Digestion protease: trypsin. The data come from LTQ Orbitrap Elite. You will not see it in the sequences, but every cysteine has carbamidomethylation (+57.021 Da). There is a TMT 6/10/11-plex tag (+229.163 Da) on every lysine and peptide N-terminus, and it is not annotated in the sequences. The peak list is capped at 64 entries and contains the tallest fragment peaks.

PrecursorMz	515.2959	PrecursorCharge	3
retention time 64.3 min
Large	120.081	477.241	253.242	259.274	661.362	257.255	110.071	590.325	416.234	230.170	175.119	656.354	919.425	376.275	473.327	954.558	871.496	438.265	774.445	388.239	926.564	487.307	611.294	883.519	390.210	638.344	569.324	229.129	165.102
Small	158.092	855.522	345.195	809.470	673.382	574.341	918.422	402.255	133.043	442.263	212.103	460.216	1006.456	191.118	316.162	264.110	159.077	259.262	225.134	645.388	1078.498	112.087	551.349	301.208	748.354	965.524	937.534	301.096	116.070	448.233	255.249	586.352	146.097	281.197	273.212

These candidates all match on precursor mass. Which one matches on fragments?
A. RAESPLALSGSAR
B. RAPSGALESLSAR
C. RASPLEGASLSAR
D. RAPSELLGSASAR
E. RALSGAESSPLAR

A
Matched fragment ions of the b and y series: 12 for A, 1 for B, 4 for C, 5 for D and 1 for E.

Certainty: high
Fragment matches:
| m/z | ion |
|---|---|
| 112.087 | Imm-R-NH3 |
| 158.092 | y1-NH3 |
| 175.119 | y1 |
| 229.129 | y2-NH3 |
| 230.170 | cleaved tag |
| 316.162 | y3-NH3 |
| 390.210 | y4 |
| 442.263 | b6++ |
| 460.216 | y5-NH3 |
| 477.241 | y5 |
| 569.324 | b3-NH3 |
| 586.352 | b3 |
| 590.325 | y6 |
| 645.388 | a4 |
| 656.354 | b4-NH3 |
| 661.362 | y7 |
| 673.382 | b4 |
| 774.445 | y8 |
| 855.522 | a6 |
| 871.496 | y9 |
| 883.519 | b6 |
| 926.564 | a7 |
| 937.534 | b7-NH3 |
| 954.558 | b7 |